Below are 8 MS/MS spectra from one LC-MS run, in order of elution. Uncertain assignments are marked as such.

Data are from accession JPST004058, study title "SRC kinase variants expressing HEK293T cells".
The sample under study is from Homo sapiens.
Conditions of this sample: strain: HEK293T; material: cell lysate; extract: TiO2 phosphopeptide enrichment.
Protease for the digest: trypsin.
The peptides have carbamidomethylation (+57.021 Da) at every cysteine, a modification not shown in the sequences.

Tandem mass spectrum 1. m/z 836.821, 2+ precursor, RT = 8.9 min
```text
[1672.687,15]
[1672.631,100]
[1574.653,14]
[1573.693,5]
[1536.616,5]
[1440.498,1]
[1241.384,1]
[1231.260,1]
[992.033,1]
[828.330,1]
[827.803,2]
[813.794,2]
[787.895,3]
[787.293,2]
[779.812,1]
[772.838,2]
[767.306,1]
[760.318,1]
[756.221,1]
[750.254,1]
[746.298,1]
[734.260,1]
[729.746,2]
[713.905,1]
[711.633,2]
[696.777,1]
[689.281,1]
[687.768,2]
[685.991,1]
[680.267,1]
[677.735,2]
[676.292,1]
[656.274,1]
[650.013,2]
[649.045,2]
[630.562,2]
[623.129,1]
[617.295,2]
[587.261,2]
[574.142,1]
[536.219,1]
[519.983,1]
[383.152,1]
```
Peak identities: 536.219: y4, 680.267: y6, 767.306: y7, 746.298: b6, 689.281: y12-NH3++, 827.803: parent-H2O++, 1672.631: parent
Peptide: T[Phospho]PSRHSCSGSS[Phospho]PPR (low, 50%); TPS[Phospho]RHSCSGSS[Phospho]PPR (very low, 25%); TPSRHS[Phospho]CSGSS[Phospho]PPR (very low, 10%); another sequence or form (very low, 15%)
The fragments leave the site open.

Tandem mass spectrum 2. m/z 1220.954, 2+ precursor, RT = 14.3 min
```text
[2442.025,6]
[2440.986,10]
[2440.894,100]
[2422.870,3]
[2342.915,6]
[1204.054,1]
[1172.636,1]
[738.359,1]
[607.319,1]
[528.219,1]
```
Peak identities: 2440.894: parent
Peptide: SQNSQESTADESEDDMSS[Phospho]QASK (very low, 10%); SQNSQESTADESEDDMSSQAS[Phospho]K (very low, 10%); SQNSQESTADESEDDMS[Phospho]SQASK (very low, 10%); SQNSQESTADES[Phospho]EDDMSSQASK (very low, 10%); another sequence or form (low, 60%)
The fragments leave the site open.

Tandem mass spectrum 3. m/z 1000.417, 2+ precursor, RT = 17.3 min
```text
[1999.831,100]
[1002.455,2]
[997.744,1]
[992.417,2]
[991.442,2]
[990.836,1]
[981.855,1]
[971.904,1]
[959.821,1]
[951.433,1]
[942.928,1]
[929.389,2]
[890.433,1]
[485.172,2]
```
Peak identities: 971.904: y16++, 951.433: parent-H3PO4++, 1999.831: parent
Peptide: GRTSS[Phospho]TNEDEDLNPEQK (very low, 20%); GRTS[Phospho]STNEDEDLNPEQK (very low, 20%); GRTSST[Phospho]NEDEDLNPEQK (very low, 10%); GRT[Phospho]SSTNEDEDLNPEQK (very low, 10%); another sequence or form (low, 40%)
The fragments leave the site open.

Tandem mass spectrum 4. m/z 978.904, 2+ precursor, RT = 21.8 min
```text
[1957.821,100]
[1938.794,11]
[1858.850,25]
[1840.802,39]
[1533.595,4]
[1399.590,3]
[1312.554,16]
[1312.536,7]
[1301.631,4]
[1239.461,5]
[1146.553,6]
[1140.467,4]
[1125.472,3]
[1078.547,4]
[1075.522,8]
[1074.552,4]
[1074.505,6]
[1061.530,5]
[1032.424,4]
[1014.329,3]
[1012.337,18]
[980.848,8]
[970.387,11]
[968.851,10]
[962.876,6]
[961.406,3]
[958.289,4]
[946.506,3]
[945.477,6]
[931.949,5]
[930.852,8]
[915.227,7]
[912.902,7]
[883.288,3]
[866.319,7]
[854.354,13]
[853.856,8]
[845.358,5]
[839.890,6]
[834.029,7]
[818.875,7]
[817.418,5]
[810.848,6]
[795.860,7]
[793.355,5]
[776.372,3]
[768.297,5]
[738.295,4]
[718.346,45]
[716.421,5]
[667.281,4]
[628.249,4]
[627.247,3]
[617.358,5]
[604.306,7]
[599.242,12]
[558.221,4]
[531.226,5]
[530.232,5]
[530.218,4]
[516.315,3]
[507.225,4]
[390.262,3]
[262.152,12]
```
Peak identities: 262.152: y2, 604.306: y5, 718.346: y6, 817.418: y7, 945.477: y8, 1312.554: y11, 1399.590: y12, 853.856: y15++, 558.221: b5, 883.288: b8, 1012.337: b9, 1239.461: b11, 627.247: b6-H2O, 970.387: parent-NH3++, 854.354: y15++ isotope
Peptide: YSSGYSS[Phospho]AEQVNQDVSR (fairly high, 95%); YSSGYS[Phospho]SAEQVNQDVSR (very low, 5%)
The fragments leave the site open.
Molecular formula: C77H118N23O35P; Residues the ladder does not order: Y1-S2, S3-Y5, S7-A8, Q13-V15, S16-R17

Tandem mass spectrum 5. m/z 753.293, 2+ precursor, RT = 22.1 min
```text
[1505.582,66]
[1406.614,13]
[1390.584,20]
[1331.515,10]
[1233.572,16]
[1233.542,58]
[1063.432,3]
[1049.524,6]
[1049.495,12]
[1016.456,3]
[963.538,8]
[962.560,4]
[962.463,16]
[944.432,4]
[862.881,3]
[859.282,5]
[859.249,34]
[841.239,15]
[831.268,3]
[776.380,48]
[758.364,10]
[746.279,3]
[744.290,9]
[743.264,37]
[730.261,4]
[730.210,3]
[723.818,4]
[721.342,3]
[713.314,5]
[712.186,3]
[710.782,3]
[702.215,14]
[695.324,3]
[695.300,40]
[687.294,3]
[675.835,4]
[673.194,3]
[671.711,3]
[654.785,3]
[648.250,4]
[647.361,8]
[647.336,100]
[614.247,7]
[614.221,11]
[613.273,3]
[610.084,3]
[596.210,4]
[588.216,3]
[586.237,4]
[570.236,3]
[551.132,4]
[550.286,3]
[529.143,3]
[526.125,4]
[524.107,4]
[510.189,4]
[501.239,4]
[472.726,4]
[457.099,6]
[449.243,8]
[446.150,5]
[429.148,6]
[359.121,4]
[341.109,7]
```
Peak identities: 449.243: y5, 550.286: y6, 647.336: y7, 776.380: y8, 962.463: y9, 1049.495: y10, 1331.515: y12, 457.099: b4, 730.210: b6, 859.249: b7, 758.364: y8-H2O, 472.726: y9-H2O++, 1233.542: y12-H3PO4, 359.121: b4-H3PO4, 446.150: b5-H3PO4, 526.125: b5-H2O, 841.239: b7-H2O, 702.215: a6, 744.290: parent-H2O++, 1505.582: parent
Peptide: SSS[Phospho]DSWEPTSAGSK (fairly high, 90%)
Molecular formula: C58H89N16O29P; Residues the ladder does not order: S3-D4, S10-K14

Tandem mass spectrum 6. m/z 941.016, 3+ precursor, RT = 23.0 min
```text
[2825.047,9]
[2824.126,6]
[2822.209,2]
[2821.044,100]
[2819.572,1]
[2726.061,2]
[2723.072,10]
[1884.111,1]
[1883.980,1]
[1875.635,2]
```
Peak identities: 2821.044: parent
Peptide: RCQTAEADS[Phospho]ESDHEVPEPES[Phospho]EMK (very low, 15%); RCQTAEADSES[Phospho]DHEVPEPES[Phospho]EMK (very low, 15%); RCQT[Phospho]AEADSESDHEVPEPES[Phospho]EMK (very low, 10%); RCQTAEADS[Phospho]ES[Phospho]DHEVPEPESEMK (very low, 10%); another sequence or form (low, 50%)
The fragments leave the site open.

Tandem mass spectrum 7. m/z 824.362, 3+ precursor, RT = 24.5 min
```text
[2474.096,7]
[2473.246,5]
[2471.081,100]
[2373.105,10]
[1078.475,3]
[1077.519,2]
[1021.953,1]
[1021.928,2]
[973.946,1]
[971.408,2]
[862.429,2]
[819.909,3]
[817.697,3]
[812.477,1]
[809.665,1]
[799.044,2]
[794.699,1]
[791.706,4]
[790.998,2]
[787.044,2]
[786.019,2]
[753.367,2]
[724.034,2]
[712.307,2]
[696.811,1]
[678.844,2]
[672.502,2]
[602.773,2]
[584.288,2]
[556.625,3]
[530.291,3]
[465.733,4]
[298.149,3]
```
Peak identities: 971.408: y16++, 1021.928: y17++, 1078.475: y18++, 786.019: y20+++, 530.291: b5, 712.307: y12-H3PO4++, 791.706: parent-H3PO4+++, 2471.081: parent
Peptide: DSLITPHVSRSST[Phospho]PRES[Phospho]PCGK (very low, 15%); DSLITPHVSRS[Phospho]ST[Phospho]PRESPCGK (very low, 10%); DSLITPHVSRSS[Phospho]T[Phospho]PRESPCGK (very low, 10%); DSLITPHVSRS[Phospho]STPRES[Phospho]PCGK (very low, 5%); another sequence or form (low, 60%)
The fragments leave the site open.

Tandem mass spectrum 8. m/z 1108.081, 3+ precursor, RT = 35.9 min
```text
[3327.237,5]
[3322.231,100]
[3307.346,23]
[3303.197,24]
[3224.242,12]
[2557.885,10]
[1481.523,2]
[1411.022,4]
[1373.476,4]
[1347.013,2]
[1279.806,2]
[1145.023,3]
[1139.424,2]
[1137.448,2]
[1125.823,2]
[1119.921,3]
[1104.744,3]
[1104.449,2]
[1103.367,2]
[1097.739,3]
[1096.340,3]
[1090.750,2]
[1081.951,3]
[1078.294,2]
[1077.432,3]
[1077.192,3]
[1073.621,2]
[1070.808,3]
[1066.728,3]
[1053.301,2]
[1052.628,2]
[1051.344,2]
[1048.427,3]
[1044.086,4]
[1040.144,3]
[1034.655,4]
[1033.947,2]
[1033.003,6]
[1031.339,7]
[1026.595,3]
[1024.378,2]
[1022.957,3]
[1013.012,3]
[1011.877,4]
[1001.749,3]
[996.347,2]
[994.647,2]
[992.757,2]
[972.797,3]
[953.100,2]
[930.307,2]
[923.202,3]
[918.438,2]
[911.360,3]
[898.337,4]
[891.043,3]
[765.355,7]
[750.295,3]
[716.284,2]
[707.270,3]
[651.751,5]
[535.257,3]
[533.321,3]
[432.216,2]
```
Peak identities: 2557.885: y21, 432.216: b5, 765.355: b7, 707.270: y12-H3PO4++, 3322.231: parent
Peptide: STGVSFWTQDSDENEQEQQS[Phospho]DTEEGS[Phospho]NK (very low, 10%); STGVSFWT[Phospho]QDSDENEQEQQSDTEEGS[Phospho]NK (very low, 10%); STGVSFWTQDS[Phospho]DENEQEQQSDTEEGS[Phospho]NK (very low, 10%); STGVSFWT[Phospho]QDSDENEQEQQS[Phospho]DTEEGSNK (very low, 5%); another sequence or form (medium, 65%)
The fragments leave the site open.